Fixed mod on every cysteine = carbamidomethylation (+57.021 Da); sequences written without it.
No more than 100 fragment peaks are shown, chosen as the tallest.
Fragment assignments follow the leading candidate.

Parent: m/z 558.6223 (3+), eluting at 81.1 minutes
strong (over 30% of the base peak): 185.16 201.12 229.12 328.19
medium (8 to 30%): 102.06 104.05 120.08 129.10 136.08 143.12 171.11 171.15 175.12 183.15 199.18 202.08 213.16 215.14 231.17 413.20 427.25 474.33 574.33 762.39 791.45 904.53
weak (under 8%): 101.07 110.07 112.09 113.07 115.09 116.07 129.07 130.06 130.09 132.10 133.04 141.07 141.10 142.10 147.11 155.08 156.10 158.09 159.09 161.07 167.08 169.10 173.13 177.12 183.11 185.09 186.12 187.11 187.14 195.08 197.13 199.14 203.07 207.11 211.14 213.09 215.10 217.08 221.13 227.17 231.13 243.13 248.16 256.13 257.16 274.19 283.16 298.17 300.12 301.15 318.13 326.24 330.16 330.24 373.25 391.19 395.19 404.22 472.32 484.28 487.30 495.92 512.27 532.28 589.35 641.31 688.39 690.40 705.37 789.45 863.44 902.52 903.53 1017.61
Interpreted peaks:
y1: 175.12
y5: 574.33
a2: 143.12
E immonium: 102.06
b2: 171.11
y7: 762.39
M immonium: 104.05
y8: 863.44
y1-17: 158.09
y2: 274.19
y4: 487.30
y6: 705.37
R-17 immonium: 112.09
y2-17: 257.16
y3: 373.25
Candidate: VAPLSDVETGMSNVVR
Match probability: 90%
Modified residues: none | Monoisotopic mass: 1672.8454 Da | Error: -0.2 ppm | Cleavages seen: 9 of 15 | Observed mass: 1672.845 Da | Order not fixed by the main ion series: V1-A2, P3-E8

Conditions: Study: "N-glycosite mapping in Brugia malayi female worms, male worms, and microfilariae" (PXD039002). This one is from Brugia malayi. Experimental condition: material: microfilariae; time: microfilariae; treatment: PNGase F deglycosylation in 18O water; extract: total tryptic peptides (no enrichment). Digested with trypsin. Mass spectrometer Q Exactive, fragmentation HCD.